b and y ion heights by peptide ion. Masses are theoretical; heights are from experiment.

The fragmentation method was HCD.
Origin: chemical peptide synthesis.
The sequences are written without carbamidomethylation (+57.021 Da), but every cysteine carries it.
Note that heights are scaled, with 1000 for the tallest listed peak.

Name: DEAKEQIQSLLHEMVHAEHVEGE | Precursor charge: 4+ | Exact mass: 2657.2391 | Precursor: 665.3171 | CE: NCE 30
m/z|Abundance|label
148.060|1000|y1
205.082|520|y2
245.077|569|b2
316.114|255|b3
334.124|87|y3
351.159|63|b6²⁺
407.701|56|b7²⁺
433.193|95|y4
454.199|111|y8²⁺
471.730|97|b8²⁺
506.233|189|y13³⁺
515.246|114|b9²⁺
570.252|55|y5
572.939|96|y15³⁺
615.625|71|y16³⁺
630.312|134|b16³⁺
696.859|91|b12²⁺
697.005|102|b18³⁺
701.310|565|b6
702.304|730|y12²⁺
742.692|662|b19³⁺
758.846|446|y13²⁺
761.381|158|b13²⁺
770.332|183|y7
775.715|216|b20³⁺
781.718|172|y20³⁺
805.397|394|y21³⁺
814.394|286|b7
815.388|260|y14²⁺
818.729|613|b21³⁺
837.736|129|b22³⁺
858.904|778|y15²⁺
876.435|217|b15²⁺
907.390|102|y8
979.475|91|y17²⁺
1045.005|165|b18²⁺

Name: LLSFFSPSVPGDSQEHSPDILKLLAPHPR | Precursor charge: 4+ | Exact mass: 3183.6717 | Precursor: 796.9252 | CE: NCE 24
m/z|Abundance|label
175.119|40|y1
227.175|514|b2
272.172|45|y2
314.207|186|b3
402.248|28|y7²⁺
461.276|72|b4
506.283|110|y4
577.320|46|y5
579.380|59|y10²⁺
608.344|118|b5
646.690|29|y17³⁺
695.376|163|b6
736.390|551|y20³⁺
769.413|185|y21³⁺
792.429|401|b7
803.489|39|y7
830.775|1000|y23³⁺
832.432|51|b23³⁺
859.786|690|y24³⁺
908.808|305|y25³⁺
957.831|92|y26³⁺
978.529|39|b9
986.842|275|y27³⁺
1104.082|375|y20²⁺
1245.659|50|y23²⁺

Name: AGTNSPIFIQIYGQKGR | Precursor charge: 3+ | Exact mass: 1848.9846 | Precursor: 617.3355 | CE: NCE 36
m/z|Abundance|label
129.066|128|b2
175.119|131|y1
230.114|100|b3
232.140|100|y2
273.161|16|y5²⁺
354.693|100|y6²⁺
360.235|67|y3
411.235|16|y7²⁺
431.188|51|b5
475.264|75|y8²⁺
488.294|56|y4
531.806|122|y9²⁺
545.315|595|y5
605.341|292|y10²⁺
661.883|68|y11²⁺
708.379|1000|y6
710.409|245|y12²⁺
753.925|54|y13²⁺
810.946|24|y14²⁺
821.463|693|y7
949.521|864|y8
1062.605|418|y9
1209.674|445|y10
1322.758|68|y11

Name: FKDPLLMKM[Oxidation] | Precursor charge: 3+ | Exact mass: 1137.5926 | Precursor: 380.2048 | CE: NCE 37
m/z|Abundance|label
166.053|547|y1
196.102|78|b3²⁺
276.171|273|b2
294.148|1000|y2
391.198|724|b3
425.189|461|y3
488.250|201|b4
538.273|175|y4
601.334|84|b5
748.410|14|y6

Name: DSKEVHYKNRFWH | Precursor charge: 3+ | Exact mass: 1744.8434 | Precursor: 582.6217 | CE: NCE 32
m/z|Abundance|label
156.077|1000|y1
203.066|79|b2
331.161|25|b3
342.156|61|y2
348.669|57|b6²⁺
444.235|68|y6²⁺
460.204|116|b4
494.248|70|b8²⁺
525.767|243|y7²⁺
551.270|25|b9²⁺
559.272|82|b5
594.297|379|y8²⁺
629.320|44|b10²⁺
643.831|310|y9²⁺
645.326|38|y4
696.331|107|b6
702.855|49|b11²⁺
708.352|622|y10²⁺
759.369|188|y5
772.399|259|y11²⁺
795.894|127|b12²⁺
815.916|59|y12²⁺
859.394|28|b7
887.464|189|y6
1050.527|170|y7

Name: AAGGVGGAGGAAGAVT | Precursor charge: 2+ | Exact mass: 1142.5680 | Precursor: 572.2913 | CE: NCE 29
m/z|Abundance|label
120.066|366|y1
143.081|56|b2
200.103|57|b3
219.134|447|y2
257.124|144|b4
290.171|15|y3
347.193|14|y4
356.193|206|b5
413.214|47|b6
418.230|14|y5
470.236|58|b7
541.273|84|b8
598.294|58|b9
603.310|21|y8
655.316|99|b10
726.353|272|b11
788.390|33|y11
797.390|147|b12
854.411|829|b13
925.449|1000|b14
1024.517|65|b15

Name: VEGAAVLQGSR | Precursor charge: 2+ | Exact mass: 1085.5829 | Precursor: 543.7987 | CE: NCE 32
m/z|Abundance|label
175.119|34|y1
229.118|373|b2
262.151|12|y2
280.661|9|y5²⁺
286.140|246|b3
319.172|126|y3
330.195|11|y6²⁺
357.177|58|b4
365.714|8|y7²⁺
401.233|7|y8²⁺
428.214|78|b5
429.743|1|y9²⁺
447.231|172|y4
494.265|4|y10²⁺
527.282|20|b6
560.315|479|y5
640.366|4|b7
659.383|322|y6
730.421|390|y7
801.458|91|y8
858.479|1000|y9
987.522|142|y10

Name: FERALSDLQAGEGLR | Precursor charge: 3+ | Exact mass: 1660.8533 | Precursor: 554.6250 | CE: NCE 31
m/z|Abundance|label
175.119|78|y1
266.148|11|y5²⁺
277.118|25|b2
288.203|9|y2
301.666|17|y6²⁺
309.174|8|b5²⁺
345.224|196|y3
352.690|14|b6²⁺
365.696|13|y7²⁺
410.203|213|b7²⁺
433.219|21|b3
466.745|83|b8²⁺
474.267|89|y4
504.257|19|b4
530.775|38|b9²⁺
531.289|750|y5
566.293|30|b10²⁺
602.326|989|y6
617.341|97|b5
693.378|20|y13²⁺
704.373|66|b6
730.384|304|y7
819.400|1000|b7
843.468|18|y8
932.484|331|b8
958.495|11|y9
1060.542|67|b9

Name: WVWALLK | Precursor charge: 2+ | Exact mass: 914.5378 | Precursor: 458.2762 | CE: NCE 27
m/z|Abundance|label
147.113|105|y1
260.197|121|y2
286.155|159|b2
315.702|4|y5²⁺
373.281|79|y3
444.318|184|y4
472.234|12|b3
543.271|17|b4
630.397|1000|y5
656.355|12|b5
729.466|326|y6

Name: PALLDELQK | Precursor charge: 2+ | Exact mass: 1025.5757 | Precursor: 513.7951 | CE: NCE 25
m/z|Abundance|label
147.113|152|y1
169.097|1000|b2
275.171|83|y2
282.181|535|b3
388.255|80|y3
395.265|143|b4
429.750|43|y7²⁺
465.269|15|y8²⁺
510.292|171|b5
517.298|188|y4
632.325|395|y5
639.335|82|b6
745.409|532|y6
752.419|52|b7
858.493|844|y7
880.477|72|b8
929.530|412|y8

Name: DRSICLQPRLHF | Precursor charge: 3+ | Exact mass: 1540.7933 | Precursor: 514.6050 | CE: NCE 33
m/z|Abundance|label
166.086|1000|y1
272.135|38|b2
303.145|150|y2
316.645|224|b5²⁺
335.195|119|y5²⁺
373.187|43|b6²⁺
399.224|22|y6²⁺
416.229|16|y3
437.216|34|b7²⁺
472.251|314|b4
535.782|50|y8²⁺
563.793|582|b9²⁺
572.330|39|y4
620.335|490|b10²⁺
632.282|489|b5
635.840|23|y10²⁺
669.383|860|y5
688.864|671|b11²⁺
745.366|256|b6
797.442|111|y6
873.425|70|b7
910.526|49|y7

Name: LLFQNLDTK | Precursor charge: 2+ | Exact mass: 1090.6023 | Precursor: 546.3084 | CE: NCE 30
m/z|Abundance|label
147.113|29|y1
227.175|270|b2
248.160|171|y2
359.690|5|y6²⁺
363.187|68|y3
374.244|15|b3
433.224|108|y7²⁺
476.271|53|y4
489.766|29|y8²⁺
502.302|4|b4
590.314|233|y5
616.345|10|b5
718.373|199|y6
844.456|5|b7
865.441|1000|y7
978.525|155|y8